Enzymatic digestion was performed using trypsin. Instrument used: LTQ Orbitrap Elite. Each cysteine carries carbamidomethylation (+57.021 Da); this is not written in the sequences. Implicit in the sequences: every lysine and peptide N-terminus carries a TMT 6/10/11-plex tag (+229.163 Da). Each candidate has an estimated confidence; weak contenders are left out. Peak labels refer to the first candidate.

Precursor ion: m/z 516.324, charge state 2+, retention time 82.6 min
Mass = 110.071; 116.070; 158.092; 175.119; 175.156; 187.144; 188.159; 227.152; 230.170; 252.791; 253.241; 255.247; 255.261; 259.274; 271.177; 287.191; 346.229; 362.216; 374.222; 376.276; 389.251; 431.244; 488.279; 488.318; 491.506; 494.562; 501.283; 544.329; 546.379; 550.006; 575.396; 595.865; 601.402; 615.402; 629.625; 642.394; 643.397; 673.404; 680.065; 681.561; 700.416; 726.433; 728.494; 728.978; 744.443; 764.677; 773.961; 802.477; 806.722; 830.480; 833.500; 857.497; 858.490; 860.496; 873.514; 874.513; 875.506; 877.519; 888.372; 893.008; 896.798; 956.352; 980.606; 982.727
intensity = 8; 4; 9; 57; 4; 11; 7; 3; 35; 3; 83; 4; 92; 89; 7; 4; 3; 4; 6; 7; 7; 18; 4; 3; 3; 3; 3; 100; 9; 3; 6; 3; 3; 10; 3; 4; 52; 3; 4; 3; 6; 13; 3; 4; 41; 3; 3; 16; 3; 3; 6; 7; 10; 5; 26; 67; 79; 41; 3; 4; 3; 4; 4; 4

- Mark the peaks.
  544.329 (b4), 175.119 (y1), 643.397 (b5), 744.443 (b6), 230.170 (cleaved tag), 431.244 (b3), 726.433 (b6-H2O), 615.402 (a5), 158.092 (y1-NH3), 271.177 (y2-NH3), 389.251 (y3), 374.222 (b2), 287.191 (b1), 488.318 (y4), 346.229 (a2), 601.402 (y5)

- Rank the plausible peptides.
  GSGLVTLR (near certain)

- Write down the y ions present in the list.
  y1, y3, y4 and y5.

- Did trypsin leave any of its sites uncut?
  None.

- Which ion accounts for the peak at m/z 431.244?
  Ion b3 is the peak at m/z 431.244: the first 3 residues (GSG), charge 1+.